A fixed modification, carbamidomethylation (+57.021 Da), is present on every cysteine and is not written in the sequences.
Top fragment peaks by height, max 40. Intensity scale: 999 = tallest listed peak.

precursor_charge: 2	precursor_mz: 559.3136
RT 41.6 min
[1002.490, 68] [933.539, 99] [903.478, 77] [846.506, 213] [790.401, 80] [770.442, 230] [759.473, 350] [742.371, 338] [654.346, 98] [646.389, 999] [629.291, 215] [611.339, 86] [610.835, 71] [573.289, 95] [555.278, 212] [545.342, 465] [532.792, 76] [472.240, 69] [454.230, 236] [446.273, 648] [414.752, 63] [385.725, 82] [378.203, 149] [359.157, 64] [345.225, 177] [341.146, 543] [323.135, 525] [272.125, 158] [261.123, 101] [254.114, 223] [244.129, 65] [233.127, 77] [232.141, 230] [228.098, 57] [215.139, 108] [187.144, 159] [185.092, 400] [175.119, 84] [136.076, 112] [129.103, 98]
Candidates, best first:
1) (ac)-AASSLTVTLGR (prob. 99%)
Chemical formula: C47H84N14O17
Calculated mass: 1116.6139 Da
Mass error: -1.1 ppm
Bond coverage: 9 of 10
Source protein: Large ribosomal subunit protein bL21m (MRPL21, Q7Z2W9)
Position in protein: 2-12
Protein's organism: Homo sapiens
Peak assignments:
- y1, 175.119
- b2, 185.092
- internal-LT-CO, 187.144
- internal-LT, 215.139
- y2, 232.141
- a3, 244.129
- b3-H2O, 254.114
- b3, 272.125
- b4-H2O, 341.146
- y3, 345.225
- b4, 359.157
- y8-H2O^2+, 414.752
- y4, 446.273
- b5-H2O, 454.230
- b5, 472.240
- y5, 545.342
- b6-H2O, 555.278
- b6, 573.289
- y6, 646.389
- b7-H2O, 654.346
- y7, 759.473
- y8, 846.506
- y9, 933.539

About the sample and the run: The sample was sourced from Homo sapiens. Digestion was done with trypsin. MS2 fragmentation method: HCD.